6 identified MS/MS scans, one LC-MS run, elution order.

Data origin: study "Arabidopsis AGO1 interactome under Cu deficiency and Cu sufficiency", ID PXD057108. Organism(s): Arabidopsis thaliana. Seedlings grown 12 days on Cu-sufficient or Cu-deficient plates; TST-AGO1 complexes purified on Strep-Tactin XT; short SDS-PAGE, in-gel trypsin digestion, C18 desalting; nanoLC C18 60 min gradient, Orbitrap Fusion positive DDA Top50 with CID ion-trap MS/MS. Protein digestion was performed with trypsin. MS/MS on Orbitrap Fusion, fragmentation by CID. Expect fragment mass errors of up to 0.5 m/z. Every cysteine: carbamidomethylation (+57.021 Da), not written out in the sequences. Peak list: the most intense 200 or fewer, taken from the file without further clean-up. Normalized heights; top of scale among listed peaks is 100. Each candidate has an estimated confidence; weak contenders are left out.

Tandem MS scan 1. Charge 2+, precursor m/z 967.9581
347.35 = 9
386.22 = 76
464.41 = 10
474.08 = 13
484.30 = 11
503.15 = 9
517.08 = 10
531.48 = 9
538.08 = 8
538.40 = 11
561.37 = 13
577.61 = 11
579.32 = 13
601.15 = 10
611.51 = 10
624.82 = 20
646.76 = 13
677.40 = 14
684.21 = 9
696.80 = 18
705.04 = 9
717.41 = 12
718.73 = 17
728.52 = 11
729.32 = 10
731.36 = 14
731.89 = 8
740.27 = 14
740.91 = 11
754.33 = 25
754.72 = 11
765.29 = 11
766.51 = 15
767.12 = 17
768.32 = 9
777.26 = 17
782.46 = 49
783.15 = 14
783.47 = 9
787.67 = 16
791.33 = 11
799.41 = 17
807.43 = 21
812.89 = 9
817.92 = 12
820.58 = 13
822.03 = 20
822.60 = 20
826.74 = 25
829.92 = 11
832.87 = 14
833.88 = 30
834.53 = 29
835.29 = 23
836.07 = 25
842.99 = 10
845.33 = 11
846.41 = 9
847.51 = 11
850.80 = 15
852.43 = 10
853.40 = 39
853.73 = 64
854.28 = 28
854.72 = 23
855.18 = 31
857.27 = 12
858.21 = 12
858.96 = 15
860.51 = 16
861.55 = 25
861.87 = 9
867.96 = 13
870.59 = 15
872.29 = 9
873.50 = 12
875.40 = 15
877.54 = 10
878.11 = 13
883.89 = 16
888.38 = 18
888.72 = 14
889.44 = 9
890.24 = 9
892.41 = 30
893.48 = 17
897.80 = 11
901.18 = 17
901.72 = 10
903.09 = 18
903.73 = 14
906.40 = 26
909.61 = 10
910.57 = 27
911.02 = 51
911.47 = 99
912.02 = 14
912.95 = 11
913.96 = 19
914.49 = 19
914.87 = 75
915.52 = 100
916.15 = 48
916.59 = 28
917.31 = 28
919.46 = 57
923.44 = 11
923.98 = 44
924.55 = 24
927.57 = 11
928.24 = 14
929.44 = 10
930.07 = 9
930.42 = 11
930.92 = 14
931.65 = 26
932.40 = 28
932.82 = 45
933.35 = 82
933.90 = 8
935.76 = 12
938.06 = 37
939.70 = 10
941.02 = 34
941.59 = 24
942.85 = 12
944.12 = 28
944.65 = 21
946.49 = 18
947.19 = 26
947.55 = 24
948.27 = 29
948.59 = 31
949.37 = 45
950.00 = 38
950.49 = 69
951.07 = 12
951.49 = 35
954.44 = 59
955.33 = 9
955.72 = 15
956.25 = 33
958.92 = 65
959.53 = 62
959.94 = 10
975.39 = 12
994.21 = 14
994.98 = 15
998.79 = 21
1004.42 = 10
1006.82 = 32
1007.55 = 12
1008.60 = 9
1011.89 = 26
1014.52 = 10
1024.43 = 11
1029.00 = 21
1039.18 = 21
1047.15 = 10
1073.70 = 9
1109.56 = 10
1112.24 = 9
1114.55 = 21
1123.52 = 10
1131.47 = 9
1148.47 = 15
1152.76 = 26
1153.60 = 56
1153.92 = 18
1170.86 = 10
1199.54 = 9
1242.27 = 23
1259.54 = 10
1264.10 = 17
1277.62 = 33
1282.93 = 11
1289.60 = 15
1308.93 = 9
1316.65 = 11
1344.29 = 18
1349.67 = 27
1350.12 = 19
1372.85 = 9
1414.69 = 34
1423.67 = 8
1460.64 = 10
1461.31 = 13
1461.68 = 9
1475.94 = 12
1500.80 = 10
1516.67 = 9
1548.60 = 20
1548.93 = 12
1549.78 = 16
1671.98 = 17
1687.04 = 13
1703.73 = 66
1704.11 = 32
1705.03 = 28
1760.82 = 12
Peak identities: 347.35 y3, 474.08 b4, 717.41 y6, 888.38 y8, 932.82 y16^2, 958.92 prec-H2O^2, 1148.47 y10, 1277.62 y11, 1703.73 b15, 1760.82 b16
Proposed sequence: AMRDAIEEMNGKELDGR (90%)

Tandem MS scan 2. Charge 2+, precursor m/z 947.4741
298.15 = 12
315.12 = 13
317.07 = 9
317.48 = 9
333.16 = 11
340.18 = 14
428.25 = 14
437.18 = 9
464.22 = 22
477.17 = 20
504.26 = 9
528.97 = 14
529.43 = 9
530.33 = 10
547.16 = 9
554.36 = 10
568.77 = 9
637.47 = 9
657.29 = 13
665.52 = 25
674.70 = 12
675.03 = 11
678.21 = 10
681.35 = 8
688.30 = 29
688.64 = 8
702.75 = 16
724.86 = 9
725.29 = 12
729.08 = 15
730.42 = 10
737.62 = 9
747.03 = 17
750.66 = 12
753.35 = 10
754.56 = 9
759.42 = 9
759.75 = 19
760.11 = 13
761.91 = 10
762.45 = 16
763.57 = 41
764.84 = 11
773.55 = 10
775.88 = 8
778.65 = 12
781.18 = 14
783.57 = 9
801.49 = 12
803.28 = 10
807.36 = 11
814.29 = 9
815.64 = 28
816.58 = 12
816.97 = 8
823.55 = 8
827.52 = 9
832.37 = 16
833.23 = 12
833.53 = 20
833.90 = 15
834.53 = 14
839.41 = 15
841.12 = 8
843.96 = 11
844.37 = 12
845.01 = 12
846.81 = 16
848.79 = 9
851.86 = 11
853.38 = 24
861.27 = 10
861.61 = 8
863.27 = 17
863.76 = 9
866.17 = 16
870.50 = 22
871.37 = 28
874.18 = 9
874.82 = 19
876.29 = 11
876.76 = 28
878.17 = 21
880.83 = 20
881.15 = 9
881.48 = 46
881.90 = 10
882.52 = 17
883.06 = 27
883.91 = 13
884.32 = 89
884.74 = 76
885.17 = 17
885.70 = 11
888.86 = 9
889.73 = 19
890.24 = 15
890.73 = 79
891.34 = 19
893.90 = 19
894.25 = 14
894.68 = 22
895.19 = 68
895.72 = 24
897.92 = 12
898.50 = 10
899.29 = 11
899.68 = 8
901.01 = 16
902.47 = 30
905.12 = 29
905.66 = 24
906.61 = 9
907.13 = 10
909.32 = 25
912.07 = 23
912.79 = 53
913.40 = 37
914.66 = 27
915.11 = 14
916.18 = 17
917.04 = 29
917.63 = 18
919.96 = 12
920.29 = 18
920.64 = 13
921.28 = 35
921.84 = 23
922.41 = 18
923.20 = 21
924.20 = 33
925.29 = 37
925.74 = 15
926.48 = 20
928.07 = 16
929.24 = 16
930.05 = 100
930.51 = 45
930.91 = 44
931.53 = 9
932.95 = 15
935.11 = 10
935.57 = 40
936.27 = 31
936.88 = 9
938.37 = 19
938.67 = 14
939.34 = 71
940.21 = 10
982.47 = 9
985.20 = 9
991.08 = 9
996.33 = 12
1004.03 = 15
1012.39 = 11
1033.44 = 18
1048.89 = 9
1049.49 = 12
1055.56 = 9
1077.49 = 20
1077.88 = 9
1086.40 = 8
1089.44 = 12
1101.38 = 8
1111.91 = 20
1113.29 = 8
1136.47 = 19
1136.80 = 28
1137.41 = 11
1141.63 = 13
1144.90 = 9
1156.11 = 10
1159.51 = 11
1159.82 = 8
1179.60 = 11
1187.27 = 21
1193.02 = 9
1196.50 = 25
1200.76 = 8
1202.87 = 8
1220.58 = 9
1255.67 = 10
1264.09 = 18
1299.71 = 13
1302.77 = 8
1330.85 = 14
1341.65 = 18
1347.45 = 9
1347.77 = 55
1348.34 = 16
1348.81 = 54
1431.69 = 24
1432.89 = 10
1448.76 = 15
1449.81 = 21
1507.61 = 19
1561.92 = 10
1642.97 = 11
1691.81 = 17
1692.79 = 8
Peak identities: 315.12 b3-H2O, 333.16 b3, 428.25 b4-H2O, 464.22 y4, 547.16 b5, 759.42 b7, 938.37 prec-H2O^2, 939.34 prec-NH3^2, 1101.38 b10, 1347.77 y12, 1448.76 y13, 1561.92 y14
Proposed sequence: CATITPDEGRVTEFGLK (90%)

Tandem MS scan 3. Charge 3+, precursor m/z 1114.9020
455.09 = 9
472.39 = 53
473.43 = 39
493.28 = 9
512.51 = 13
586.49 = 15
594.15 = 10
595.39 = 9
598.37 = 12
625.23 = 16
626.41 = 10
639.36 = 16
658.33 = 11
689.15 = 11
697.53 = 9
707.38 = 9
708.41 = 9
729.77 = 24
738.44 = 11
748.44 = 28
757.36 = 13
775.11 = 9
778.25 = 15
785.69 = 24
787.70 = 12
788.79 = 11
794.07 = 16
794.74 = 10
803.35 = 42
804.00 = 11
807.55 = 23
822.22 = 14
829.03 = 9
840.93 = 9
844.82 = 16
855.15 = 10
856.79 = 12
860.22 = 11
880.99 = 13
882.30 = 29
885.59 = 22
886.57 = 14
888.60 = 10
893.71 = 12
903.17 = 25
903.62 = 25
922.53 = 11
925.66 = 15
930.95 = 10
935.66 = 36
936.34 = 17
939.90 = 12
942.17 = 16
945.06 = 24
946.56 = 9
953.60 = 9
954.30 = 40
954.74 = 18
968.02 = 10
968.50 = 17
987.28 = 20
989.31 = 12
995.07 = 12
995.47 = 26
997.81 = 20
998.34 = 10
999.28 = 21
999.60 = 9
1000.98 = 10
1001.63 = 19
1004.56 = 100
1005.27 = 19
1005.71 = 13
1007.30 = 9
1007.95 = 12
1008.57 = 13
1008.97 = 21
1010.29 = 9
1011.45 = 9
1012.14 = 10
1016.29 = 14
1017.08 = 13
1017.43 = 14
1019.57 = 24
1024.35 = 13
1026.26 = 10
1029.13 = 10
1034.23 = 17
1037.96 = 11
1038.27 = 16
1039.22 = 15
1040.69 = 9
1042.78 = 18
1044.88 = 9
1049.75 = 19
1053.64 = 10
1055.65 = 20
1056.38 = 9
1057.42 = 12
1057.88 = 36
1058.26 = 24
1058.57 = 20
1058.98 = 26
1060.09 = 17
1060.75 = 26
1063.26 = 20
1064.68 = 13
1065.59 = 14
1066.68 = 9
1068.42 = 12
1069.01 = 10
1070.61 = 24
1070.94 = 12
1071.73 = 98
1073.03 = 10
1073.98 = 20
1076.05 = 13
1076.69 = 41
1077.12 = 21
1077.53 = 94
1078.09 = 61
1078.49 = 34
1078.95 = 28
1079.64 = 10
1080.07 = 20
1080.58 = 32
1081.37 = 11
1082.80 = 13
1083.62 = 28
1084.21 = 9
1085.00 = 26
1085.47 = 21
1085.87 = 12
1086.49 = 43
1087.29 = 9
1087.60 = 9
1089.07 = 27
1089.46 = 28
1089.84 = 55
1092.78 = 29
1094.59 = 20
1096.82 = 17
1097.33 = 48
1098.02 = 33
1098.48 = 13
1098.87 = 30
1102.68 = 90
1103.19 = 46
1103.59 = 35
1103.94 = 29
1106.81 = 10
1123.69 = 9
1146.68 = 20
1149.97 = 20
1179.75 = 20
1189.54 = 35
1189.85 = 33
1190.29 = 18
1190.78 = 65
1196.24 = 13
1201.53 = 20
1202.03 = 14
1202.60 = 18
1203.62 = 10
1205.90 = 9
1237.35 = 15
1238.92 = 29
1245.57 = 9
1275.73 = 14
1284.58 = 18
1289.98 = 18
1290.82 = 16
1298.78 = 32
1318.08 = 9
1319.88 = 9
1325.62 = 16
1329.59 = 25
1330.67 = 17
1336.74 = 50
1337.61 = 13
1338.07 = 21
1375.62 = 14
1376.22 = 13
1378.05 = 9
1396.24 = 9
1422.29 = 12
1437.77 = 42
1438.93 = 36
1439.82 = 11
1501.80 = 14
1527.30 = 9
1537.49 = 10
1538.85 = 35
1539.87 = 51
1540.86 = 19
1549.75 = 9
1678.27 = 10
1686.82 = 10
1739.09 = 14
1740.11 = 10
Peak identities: 493.28 y5, 707.38 y7, 748.44 b6, 903.17 b15^2, 953.60 b16^2, 999.60 b8, 1071.73 y21^2, 1076.69 y30^3, 1077.53 b18^2, 1086.49 b9, 1102.68 y12, 1189.54 y13, 1201.53 b10, 1329.59 b11, 1330.67 b11 M+1, 1336.74 y14, 1337.61 y14 M+1, 1437.77 y15, 1438.93 y15 M+1, 1538.85 y16
Proposed sequence: DLLYKDHNSDQKFSITTFSPAGVAITSTGTK (99%)

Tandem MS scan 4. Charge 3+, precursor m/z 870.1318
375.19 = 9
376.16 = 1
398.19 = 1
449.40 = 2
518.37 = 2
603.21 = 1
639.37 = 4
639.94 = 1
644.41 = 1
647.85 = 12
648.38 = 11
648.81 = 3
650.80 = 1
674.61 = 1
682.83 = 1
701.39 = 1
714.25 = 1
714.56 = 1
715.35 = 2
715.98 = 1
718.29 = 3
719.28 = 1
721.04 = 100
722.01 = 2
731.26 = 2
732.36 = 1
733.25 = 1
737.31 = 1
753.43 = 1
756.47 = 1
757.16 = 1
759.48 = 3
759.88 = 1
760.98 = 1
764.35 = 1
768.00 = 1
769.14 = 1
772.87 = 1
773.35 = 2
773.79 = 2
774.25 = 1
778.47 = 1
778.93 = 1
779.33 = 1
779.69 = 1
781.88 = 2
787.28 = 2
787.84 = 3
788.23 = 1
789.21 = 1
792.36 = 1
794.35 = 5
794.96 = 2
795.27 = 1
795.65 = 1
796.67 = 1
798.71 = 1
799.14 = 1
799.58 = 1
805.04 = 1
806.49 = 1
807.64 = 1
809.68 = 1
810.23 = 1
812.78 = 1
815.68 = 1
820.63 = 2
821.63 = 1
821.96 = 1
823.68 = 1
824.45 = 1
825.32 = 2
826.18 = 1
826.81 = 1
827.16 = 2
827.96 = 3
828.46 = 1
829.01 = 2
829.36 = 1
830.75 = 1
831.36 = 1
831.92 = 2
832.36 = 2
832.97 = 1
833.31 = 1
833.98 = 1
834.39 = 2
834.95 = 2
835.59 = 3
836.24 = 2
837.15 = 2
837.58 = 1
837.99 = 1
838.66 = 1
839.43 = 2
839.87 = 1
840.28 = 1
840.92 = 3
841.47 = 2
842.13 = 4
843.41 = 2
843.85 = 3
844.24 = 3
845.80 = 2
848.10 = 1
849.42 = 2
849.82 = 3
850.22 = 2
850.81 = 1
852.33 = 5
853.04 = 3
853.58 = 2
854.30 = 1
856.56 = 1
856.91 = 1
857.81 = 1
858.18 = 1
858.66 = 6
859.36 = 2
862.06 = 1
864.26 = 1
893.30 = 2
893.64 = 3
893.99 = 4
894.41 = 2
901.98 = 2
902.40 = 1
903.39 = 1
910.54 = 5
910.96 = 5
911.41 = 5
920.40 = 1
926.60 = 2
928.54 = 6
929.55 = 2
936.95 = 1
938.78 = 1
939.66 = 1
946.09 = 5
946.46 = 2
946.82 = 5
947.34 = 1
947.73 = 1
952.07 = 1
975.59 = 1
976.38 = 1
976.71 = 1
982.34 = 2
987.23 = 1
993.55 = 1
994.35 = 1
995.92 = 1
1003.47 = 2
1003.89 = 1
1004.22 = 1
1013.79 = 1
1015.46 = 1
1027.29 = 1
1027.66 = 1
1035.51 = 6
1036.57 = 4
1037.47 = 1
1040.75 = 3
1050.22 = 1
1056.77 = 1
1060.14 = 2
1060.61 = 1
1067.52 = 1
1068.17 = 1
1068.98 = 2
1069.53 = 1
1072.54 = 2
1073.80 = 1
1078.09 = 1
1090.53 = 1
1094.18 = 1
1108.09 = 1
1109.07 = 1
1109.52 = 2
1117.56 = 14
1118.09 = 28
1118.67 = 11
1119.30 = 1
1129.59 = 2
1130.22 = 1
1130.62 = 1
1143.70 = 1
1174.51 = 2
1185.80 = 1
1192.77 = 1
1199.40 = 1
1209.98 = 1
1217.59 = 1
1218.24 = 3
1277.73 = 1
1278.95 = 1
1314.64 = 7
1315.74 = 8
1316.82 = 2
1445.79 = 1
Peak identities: 375.19 y3, 376.16 y3 M+1, 647.85 y12^2, 718.29 b5, 719.28 b5 M+1, 721.04 y19^3, 840.92 b13^2, 928.54 y9, 929.55 y9 M+1, 946.09 y17^2, 1117.56 b19^2, 1314.64 b10
Proposed sequence: FWDLRAPWLEPLRGPNGLDLSR (99%)

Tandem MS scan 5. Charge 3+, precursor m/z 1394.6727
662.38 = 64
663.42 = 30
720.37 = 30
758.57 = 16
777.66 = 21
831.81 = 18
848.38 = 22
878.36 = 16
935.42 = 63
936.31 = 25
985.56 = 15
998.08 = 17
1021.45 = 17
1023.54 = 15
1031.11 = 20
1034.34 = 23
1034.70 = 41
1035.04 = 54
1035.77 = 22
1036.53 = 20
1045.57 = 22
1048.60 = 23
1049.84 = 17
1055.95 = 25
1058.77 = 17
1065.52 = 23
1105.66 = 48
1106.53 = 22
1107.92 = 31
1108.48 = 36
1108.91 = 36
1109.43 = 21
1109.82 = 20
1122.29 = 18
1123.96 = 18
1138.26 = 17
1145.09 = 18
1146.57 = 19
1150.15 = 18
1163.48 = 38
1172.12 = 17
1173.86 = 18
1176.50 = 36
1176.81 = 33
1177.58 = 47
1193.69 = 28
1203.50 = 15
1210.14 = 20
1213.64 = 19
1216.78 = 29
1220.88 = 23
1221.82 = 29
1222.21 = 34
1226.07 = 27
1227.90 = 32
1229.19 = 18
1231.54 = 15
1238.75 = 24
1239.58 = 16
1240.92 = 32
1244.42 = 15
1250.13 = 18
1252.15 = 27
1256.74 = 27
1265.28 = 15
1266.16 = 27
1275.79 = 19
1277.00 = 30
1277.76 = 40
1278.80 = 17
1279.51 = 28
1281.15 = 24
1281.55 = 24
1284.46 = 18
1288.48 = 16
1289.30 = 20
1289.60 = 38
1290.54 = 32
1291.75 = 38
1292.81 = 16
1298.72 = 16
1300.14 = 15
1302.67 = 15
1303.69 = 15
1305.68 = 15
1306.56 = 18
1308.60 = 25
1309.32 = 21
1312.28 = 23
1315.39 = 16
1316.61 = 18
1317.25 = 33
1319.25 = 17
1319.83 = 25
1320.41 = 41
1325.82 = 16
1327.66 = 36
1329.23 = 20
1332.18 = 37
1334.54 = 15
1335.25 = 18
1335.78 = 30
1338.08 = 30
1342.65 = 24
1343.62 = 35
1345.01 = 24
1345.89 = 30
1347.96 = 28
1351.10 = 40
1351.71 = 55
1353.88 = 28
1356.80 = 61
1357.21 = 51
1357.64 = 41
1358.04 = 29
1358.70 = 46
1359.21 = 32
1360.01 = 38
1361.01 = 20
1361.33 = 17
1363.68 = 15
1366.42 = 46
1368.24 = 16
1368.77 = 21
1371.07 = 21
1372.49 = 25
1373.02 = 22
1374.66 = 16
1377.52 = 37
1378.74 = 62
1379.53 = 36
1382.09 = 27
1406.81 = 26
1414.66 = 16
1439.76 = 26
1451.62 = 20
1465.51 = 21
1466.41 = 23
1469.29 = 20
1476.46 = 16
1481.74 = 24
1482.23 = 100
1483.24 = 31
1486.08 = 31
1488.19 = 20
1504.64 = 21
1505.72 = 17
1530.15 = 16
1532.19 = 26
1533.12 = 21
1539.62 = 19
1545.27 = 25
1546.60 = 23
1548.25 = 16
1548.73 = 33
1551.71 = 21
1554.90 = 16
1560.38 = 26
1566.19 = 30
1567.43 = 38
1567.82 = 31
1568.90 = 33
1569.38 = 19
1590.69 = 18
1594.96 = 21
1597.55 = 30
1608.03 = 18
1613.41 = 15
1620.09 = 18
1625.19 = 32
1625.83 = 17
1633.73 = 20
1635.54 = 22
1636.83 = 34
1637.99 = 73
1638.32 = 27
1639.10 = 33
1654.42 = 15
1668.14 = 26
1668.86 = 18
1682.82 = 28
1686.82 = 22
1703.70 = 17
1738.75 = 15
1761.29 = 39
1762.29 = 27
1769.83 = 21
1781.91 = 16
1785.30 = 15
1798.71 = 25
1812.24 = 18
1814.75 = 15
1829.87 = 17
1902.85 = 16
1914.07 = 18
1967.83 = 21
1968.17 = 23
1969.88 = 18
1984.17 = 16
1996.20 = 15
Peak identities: 662.38 y6, 663.42 y6 M+1, 848.38 y8, 935.42 y9, 936.31 y9 M+1, 1034.70 y20^2, 1048.60 y10, 1105.66 y11, 1106.53 y11 M+1, 1108.48 y21^2, 1176.50 y12, 1277.76 y13, 1278.80 y13 M+1, 1302.67 b24^2, 1481.74 y28^2, 1532.19 y29^2, 1567.82 b14 or b29^2, 1761.29 b33^2, 1798.71 y17, 1914.07 y18, 1968.17 b18
Proposed sequence: VKYLGPFSVQTPSYLTGEFPGDYGWDTAGLSADPEAFAK (90%)

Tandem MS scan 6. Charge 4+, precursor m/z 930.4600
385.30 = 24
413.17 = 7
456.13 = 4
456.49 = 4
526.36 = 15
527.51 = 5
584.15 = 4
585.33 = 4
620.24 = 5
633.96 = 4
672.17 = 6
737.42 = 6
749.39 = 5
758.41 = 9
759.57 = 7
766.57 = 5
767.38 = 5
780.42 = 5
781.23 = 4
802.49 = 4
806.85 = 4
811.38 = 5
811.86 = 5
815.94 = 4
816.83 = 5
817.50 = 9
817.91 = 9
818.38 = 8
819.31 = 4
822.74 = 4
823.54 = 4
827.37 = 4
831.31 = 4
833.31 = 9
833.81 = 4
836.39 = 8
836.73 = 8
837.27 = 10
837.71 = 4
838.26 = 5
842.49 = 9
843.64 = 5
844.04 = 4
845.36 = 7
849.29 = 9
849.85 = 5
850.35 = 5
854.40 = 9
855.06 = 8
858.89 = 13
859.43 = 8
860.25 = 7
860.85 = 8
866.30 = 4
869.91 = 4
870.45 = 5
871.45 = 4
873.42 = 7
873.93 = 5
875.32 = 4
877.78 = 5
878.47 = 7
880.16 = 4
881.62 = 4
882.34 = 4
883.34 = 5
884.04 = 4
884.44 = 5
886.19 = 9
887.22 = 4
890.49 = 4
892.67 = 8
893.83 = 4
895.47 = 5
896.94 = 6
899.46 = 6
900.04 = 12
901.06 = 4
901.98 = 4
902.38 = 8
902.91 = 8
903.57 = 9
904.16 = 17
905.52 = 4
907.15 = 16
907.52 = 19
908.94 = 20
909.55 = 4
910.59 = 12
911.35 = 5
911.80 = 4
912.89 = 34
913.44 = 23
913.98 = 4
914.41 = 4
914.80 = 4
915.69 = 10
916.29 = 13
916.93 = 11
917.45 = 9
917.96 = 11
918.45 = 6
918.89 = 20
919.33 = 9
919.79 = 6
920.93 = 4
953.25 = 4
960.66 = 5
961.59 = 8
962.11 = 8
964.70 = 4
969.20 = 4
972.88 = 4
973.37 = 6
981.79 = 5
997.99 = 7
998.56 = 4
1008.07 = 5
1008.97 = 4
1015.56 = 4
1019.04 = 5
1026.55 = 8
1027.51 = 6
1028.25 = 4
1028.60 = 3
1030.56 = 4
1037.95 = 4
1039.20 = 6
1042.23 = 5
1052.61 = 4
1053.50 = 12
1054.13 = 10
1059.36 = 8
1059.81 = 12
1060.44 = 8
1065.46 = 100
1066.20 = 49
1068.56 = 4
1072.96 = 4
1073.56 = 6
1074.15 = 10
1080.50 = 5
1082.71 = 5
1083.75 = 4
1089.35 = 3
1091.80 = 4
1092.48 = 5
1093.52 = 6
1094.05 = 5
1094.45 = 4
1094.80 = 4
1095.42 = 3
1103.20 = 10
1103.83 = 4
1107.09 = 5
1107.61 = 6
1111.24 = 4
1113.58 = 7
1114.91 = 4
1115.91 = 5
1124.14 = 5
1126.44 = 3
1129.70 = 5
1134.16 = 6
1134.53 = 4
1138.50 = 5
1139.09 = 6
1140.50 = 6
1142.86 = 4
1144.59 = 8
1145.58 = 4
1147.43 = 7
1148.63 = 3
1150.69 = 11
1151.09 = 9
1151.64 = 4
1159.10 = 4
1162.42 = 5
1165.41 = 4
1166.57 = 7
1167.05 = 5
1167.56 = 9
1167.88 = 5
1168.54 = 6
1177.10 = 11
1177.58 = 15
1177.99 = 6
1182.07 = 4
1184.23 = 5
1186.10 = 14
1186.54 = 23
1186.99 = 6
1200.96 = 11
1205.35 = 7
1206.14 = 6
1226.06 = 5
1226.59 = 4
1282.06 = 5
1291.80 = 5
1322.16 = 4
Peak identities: 526.36 b5, 527.51 b5 M+1, 836.39 y8, 858.89 y16^2, 1065.46 y30^3 or b21-H2O^2, 1103.20 y31^3
Proposed sequence: GLELIPSENFTSVSVMQAVGSVMTNKYSEGYPGAR (90%)